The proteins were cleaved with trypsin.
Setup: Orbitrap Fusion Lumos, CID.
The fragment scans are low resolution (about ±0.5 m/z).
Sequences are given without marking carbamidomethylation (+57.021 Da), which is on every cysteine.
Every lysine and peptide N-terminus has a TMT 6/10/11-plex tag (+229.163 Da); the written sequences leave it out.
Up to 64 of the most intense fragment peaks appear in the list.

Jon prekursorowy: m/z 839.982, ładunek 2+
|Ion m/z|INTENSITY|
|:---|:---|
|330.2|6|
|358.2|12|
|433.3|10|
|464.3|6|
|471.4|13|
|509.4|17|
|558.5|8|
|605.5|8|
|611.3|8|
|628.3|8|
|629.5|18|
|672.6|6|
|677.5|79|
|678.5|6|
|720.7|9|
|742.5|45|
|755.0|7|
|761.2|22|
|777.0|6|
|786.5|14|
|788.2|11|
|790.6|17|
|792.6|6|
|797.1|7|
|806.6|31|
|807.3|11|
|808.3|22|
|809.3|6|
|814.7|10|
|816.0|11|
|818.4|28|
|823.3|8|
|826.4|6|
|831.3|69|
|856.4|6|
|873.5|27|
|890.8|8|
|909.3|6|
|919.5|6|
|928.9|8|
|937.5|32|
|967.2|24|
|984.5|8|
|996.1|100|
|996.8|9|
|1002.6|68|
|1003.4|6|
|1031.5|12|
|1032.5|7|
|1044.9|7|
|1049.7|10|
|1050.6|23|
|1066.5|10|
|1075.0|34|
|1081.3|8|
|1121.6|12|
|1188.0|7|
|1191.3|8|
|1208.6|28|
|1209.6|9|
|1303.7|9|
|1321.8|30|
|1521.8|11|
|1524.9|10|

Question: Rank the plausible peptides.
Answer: QISALMEPFGK
Match confidence: 99%
Alternative assignments: none found

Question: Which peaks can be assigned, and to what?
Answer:
* 330.2 = a1
* 358.2 = b1
* 433.3 = y2
* 471.4 = b2
* 558.5 = b3
* 611.3 = b4-H2O
* 629.5 = b4
* 677.5 = y4
* 678.5 = y4 M+1
* 742.5 = b5
* 806.6 = y5
* 831.3 = precursor-H2O++
* 856.4 = b6-NH3
* 873.5 = b6
* 919.5 = y6-H2O
* 937.5 = y6
* 984.5 = b7-H2O
* 1002.6 = b7
* 1003.4 = b7 M+1
* 1050.6 = y7
* 1121.6 = y8
* 1208.6 = y9
* 1209.6 = y9 M+1
* 1303.7 = b10
* 1321.8 = y10

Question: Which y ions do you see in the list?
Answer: y2, y4, y5, y6, y7, y8, y9 and y10.

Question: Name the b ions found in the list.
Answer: b1, b2, b3, b4, b5, b6, b7 and b10.

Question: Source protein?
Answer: FAST kinase domain-containing protein 3, mitochondrial (FASTKD3, Q14CZ7), residues 407 to 417.